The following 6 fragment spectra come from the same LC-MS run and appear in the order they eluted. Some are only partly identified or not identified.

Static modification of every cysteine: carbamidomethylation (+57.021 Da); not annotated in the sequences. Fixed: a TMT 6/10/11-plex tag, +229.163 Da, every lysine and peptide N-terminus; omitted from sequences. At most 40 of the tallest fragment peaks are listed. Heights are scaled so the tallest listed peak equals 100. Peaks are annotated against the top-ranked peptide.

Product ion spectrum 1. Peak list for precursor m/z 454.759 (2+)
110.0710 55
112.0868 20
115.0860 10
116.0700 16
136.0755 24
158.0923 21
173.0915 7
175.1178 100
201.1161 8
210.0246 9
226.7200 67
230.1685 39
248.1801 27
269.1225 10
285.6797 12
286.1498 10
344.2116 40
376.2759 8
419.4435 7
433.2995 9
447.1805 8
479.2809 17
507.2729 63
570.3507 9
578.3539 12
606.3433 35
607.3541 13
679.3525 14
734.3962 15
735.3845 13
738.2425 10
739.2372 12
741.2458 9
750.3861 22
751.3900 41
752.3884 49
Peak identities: none made
ID: not identified
Precursor neutral mass: 907.503 Da

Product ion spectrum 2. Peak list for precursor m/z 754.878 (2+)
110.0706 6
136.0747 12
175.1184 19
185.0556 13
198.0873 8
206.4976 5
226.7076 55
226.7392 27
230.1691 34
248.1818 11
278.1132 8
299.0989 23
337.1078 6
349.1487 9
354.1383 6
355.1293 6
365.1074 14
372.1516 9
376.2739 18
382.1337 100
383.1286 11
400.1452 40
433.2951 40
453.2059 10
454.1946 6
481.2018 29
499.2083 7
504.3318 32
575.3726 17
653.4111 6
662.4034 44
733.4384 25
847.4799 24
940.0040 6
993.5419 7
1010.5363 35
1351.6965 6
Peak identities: none made
ID: no reliable match
Precursor neutral mass: 1507.741 Da

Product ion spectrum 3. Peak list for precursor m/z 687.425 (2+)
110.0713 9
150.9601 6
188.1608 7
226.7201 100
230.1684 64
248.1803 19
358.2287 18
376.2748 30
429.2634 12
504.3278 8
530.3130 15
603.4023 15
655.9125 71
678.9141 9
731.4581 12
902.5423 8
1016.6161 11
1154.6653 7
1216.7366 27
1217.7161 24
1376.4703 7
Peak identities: 230.1684: whole tag; 376.2748: y1; 358.2287: b1; 530.3130: b3; 603.4023: y3; 429.2634: b2; 731.4581: y4; 1016.6161: y7; 678.9141: precursor-NH3++
ID: QATLQQVK (prob. 95%)
Precursor neutral mass: 1372.835 Da | Order taken from the database: Q6-V7

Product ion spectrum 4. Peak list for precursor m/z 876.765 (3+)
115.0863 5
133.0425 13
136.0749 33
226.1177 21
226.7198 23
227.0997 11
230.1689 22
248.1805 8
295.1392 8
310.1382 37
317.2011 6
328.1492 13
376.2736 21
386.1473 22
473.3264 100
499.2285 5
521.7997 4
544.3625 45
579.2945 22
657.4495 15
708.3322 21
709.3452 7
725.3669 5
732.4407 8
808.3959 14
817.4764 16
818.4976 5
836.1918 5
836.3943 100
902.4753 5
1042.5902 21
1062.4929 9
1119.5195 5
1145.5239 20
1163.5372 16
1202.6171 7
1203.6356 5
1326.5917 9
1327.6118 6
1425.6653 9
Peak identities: none made
ID: unassigned
Precursor neutral mass: 2627.273 Da
Seems to contain ions of: SFDEQPETYVCPQCIAPK (3+, m/z 876.43): 376.2736: y1; 473.3264: y2; 544.3625: y3; 579.2945: b3; 657.4495: y4; 708.3322: b4; 817.4764: y5; 836.3943: b5; 1042.5902: y7; 1062.4929: b7; 1163.5372: b8; 1202.6171: y8; 1326.5917: b9; 1425.6653: b10

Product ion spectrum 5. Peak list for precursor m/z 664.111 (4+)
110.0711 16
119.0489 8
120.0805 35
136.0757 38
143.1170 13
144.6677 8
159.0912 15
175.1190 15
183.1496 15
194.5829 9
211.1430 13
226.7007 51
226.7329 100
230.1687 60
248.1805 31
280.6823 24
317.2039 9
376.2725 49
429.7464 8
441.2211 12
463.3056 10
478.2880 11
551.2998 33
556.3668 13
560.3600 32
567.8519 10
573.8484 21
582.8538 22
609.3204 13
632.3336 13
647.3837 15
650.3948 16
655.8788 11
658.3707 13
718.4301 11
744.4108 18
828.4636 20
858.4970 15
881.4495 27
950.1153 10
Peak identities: 230.1687: whole tag; 376.2725: y1; 136.0757: Imm-Y; 120.0805: Imm-F; 560.3600: y3; 881.4495: b6; 280.6823: y3++; 647.3837: y4; 609.3204: b3; 658.3707: y10-NH3++; 718.4301: y5; 478.2880: b2; 463.3056: y2
ID: TFMSQGLVNNQPLLYASPSK (prob. 90%)
Precursor neutral mass: 2652.415 Da | Order taken from the database: T1-F2, S4-G6, L7-Y15

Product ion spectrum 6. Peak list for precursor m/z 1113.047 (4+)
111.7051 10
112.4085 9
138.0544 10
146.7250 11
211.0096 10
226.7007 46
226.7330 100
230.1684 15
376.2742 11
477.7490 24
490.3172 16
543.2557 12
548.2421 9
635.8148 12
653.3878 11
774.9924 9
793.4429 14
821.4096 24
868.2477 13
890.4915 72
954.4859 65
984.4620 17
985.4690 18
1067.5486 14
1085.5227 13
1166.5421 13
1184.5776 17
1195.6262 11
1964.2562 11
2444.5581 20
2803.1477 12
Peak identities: none made
ID: none found
Precursor neutral mass: 4448.159 Da

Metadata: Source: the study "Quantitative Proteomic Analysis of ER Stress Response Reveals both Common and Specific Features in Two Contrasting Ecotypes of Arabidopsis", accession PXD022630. Species: Arabidopsis thaliana. Sample details: material: whole seedlings. The digest was prepared with trypsin. Spectra were acquired by HCD fragmentation; the instrument was Q Exactive.